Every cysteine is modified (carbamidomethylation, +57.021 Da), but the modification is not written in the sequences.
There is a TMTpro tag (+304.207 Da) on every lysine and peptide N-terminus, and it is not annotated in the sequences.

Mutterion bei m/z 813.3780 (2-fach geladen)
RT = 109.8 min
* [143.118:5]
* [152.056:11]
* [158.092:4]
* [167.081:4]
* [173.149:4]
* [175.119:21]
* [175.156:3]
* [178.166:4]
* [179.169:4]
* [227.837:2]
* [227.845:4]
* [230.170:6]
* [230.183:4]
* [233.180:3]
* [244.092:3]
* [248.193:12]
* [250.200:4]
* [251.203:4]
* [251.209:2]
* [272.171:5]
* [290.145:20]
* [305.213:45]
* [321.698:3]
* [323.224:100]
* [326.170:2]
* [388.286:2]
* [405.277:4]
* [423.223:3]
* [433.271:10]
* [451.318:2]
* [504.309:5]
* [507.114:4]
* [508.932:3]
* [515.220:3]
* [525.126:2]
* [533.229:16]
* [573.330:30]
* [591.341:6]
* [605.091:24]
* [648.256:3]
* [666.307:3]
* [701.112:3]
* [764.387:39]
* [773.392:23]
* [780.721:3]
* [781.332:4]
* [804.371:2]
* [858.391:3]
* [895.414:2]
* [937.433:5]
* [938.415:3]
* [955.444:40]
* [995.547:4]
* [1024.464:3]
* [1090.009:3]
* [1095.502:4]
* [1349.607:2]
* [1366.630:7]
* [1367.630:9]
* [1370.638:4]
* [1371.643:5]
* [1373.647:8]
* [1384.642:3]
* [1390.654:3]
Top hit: QAS[Phospho]PPLDQDDR - secure
PTMs: phosphorylation on S3 | Elemental formula: C58[13C]7H106N17[15N]2O27P | Matched intensity: 47% | Observed mass: 1624.741 Da | Termini: one end was not made by the enzyme
Peak identities: 175.119 is y(1); 290.145 is y(2); 533.229 is y(4); 648.256 is y(5); 858.391 is y(7); 955.444 is y(8); 433.271 is b(1); 504.309 is b(2); 158.092 is y(1)-NH3; 515.220 is y(4)-H2O; 937.433 is y(8)-H2O; 938.415 is y(8)-NH3; 1024.464 is y(9)-H3PO4; 1095.502 is y(10)-H3PO4; 573.330 is b(3)-H3PO4; 995.547 is b(7)-H3PO4; 405.277 is a(1); 764.387 is prec-H3PO4²⁺; 804.371 is prec-H2O²⁺; 326.170 is internal-PLD; 423.223 is internal-PPLD; 666.307 is internal-PPLDQD; 305.213 is intact tag

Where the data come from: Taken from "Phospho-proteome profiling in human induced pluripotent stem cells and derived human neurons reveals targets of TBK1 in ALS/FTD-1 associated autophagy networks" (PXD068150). Source species: Homo sapiens. The sample: method: TMTpro 18-plex, Orbitrap HCD MS2. Proteolysis was carried out with trypsin. Fragmentation was done with HCD.